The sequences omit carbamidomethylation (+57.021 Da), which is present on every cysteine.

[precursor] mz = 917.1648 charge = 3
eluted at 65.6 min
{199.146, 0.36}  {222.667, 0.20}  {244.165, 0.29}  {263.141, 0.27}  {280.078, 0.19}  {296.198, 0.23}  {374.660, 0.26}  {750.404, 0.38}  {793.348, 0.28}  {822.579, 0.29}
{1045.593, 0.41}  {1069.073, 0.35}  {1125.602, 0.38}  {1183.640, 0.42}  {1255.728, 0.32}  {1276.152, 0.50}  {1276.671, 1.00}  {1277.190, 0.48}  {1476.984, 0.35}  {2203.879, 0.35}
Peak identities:
- 199.146: b2
- 244.165: y2
- 263.141: internal-VY
- 296.198: internal-PVV
- 750.404: y6
- 1045.593: y9
- 1069.073: y18++
- 1125.602: y19++
- 1276.152: y22++
- 1276.671: y11-NH3
Top candidate: VVSVDISFRPLNETFPVVYIETPK
Match confidence: 0.90
Modifications: none
Elemental formula: C129H201N29O37
Precursor mass error: -0.5 ppm
Intensity explained: 57%
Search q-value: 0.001
Source protein: Pregnancy zone protein (Pzp, Q61838)
Residues: 146-169
Species: Mus musculus
Measured neutral mass: 2748.473 Da

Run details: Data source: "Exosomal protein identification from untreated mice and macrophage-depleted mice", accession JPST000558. Sampled organism(s): Mus musculus. Recorded for this sample: material: plasma-derived exosomes; treatment: untreated. Enzymatic digestion was performed using trypsin. Instrument for these spectra: Q Exactive.